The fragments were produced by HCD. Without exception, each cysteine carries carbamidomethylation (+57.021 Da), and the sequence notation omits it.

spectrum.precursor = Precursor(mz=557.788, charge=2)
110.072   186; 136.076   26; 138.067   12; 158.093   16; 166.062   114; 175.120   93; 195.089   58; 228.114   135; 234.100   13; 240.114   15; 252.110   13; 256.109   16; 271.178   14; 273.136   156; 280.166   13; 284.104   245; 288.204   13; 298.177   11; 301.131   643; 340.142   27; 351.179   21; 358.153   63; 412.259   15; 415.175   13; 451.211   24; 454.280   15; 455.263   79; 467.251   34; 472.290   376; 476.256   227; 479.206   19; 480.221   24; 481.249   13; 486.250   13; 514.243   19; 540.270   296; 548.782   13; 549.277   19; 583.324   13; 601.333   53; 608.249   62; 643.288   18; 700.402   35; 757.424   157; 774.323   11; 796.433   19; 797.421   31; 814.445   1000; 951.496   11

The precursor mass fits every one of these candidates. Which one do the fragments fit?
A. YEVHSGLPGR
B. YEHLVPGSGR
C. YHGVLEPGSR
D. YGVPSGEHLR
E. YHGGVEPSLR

E: YHGGVEPSLR. The counts of b and y ions that match are 3 for A, 3 for B, 8 for C, 4 for D and 13 for E.

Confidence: secure, 99%
Peak labels: imm(H) (110.072) | imm(Y) (136.076) | y1-NH3 (158.093) | y1 (175.120) | int HG (195.089) | int HGG (252.110) | y2-NH3 (271.178) | a2 (273.136) | int PSL-H2O (280.166) | y2 (288.204) | int PSL (298.177) | b2 (301.131) | b3-H2O (340.142) | int HGGV (351.179) | b3 (358.153) | b4 (415.175) | y4-H2O (454.280) | y4-NH3 (455.263) | y9-H2O 2+ (467.251) | y4 (472.290) | y9 2+ (476.256) | a5 (486.250) | b5 (514.243) | parent-H2O 2+ (548.782) | parent-NH3 2+ (549.277) | y5-H2O (583.324) | y5 (601.333) | b6 (643.288) | y6 (700.402) | y7 (757.424) | y8-H2O (796.433) | y8-NH3 (797.421) | y8 (814.445)